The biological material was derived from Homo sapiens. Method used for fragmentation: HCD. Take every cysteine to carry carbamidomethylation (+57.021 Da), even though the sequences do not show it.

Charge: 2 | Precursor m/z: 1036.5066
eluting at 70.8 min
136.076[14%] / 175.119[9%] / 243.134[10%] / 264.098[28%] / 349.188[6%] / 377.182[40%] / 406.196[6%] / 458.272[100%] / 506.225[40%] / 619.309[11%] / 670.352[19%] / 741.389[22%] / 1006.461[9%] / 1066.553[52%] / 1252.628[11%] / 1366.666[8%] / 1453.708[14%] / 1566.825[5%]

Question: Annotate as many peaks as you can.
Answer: 136.076 is Y immonium, 175.119 is y1, 243.134 is LE internal, 264.098 is b2, 349.188 is a3, 377.182 is b3, 406.196 is YLE internal, 458.272 is y4, 506.225 is b4, 619.309 is b5, 670.352 is y6, 741.389 is y7, 1006.461 is b8, 1066.553 is y10, 1252.628 is y11, 1366.666 is y12, 1453.708 is y13

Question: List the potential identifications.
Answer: (carb)-GYLELSNWPEVAPDPSVR
Confidence: confident
Could also be: -

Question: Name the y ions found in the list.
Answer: y1, y4, y6, y7, y10, y11, y12 and y13.

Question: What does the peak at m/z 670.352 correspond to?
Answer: Ion y6 is the peak at m/z 670.352: the last 6 residues (PDPSVR), charge 1+.

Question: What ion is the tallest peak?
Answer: The peak at m/z 458.272 is the ion y4, which here means the last 4 residues (PSVR), charge 1+.